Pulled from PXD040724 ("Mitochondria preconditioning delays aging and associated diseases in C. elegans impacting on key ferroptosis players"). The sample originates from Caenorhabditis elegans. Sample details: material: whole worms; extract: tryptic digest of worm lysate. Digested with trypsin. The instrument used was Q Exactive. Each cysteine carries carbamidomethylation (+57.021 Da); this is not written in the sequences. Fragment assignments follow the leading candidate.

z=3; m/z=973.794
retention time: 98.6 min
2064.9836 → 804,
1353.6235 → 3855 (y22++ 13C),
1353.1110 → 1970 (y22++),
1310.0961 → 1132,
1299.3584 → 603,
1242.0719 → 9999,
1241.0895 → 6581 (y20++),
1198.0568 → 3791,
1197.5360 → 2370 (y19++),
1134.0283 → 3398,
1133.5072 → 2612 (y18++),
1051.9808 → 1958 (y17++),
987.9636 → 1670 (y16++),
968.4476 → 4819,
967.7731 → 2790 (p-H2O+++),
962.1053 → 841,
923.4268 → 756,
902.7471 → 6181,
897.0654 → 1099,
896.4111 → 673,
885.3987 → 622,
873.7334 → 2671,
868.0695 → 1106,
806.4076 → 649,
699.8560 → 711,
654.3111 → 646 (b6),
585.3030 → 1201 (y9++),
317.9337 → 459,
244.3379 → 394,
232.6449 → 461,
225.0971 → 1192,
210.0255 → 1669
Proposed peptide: TISHSQYQMSTEEIDRQYETFGLR 90%
Modified residues: none; Calculated monoisotopic mass: 2918.3505 Da; Intensity explained: 37%; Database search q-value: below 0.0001; Neutral mass: 2918.360 Da; Order not shown by the fragments: T1-I2, S3-H4, M9-D15, R16-R24